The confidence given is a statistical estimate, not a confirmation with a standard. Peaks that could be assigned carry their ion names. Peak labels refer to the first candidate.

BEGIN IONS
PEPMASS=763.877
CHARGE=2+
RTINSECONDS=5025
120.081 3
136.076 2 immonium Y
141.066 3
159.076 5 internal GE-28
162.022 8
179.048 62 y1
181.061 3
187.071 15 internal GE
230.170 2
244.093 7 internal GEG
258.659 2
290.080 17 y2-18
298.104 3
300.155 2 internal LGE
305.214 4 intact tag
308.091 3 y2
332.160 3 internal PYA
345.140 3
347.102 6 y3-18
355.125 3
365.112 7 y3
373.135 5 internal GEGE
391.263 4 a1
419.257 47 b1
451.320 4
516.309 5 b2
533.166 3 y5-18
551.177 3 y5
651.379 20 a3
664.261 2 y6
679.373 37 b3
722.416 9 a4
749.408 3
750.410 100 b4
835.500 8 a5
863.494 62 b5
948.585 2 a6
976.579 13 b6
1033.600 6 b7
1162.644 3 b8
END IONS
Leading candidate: [TMTpro]-NPYALLGEGEC[Carbamidomethyl]
Confidence in the match: 0.99
Modifications: a TMTpro tag on the N-terminus and carbamidomethylation on C11; Calculated monoisotopic mass: 1525.7407 Da; Explained intensity: 93%; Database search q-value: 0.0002; Order taken from the database: none

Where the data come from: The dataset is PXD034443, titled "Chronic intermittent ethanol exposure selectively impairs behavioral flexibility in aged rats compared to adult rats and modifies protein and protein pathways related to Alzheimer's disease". Organism(s): Rattus norvegicus. Sample conditions: material: hippocampus; time: aged (70 weeks old at start); tmt mix: ethanol gavage and water gavage rats; fraction: 22. Digest: trypsin. The mass spectrometer used for acquisition was Q Exactive HF.